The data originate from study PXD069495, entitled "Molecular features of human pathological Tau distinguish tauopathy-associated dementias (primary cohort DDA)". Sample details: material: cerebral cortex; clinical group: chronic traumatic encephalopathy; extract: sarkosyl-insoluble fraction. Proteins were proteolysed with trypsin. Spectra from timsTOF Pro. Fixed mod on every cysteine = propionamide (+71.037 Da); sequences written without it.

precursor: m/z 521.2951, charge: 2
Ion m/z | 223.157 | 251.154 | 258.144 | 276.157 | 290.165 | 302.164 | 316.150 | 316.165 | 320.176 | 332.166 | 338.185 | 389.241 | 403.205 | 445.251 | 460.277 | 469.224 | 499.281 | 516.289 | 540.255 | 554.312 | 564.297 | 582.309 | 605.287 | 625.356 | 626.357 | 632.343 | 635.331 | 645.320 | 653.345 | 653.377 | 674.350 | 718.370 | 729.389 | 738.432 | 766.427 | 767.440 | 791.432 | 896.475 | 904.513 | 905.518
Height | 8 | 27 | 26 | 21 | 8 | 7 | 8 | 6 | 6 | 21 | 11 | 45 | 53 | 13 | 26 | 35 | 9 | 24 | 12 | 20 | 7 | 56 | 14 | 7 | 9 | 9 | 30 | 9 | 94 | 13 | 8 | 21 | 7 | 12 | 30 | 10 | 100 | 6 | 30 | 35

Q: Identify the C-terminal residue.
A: Lysine [K].

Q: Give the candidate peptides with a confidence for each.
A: HISMLALEK
Posterior probability: 0.99

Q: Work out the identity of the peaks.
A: 223.157: a2; 251.154: b2; 258.144: y2-H2O; 276.157: y2; 320.176: b3-H2O; 332.166: int(ISM); 338.185: b3; 389.241: y3; 403.205: int(SMLA); 445.251: int(ISML); 460.277: y4; 469.224: b4; 554.312: a5; 564.297: b5-H2O; 582.309: b5; 635.331: b6-H2O; 653.345: b6; 738.432: a7; 766.427: b7; 791.432: y7; 904.513: y8

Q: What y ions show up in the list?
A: y2, y3, y4, y7 and y8.

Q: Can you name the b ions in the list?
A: b2, b3, b4, b5, b6 and b7.

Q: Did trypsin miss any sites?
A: None.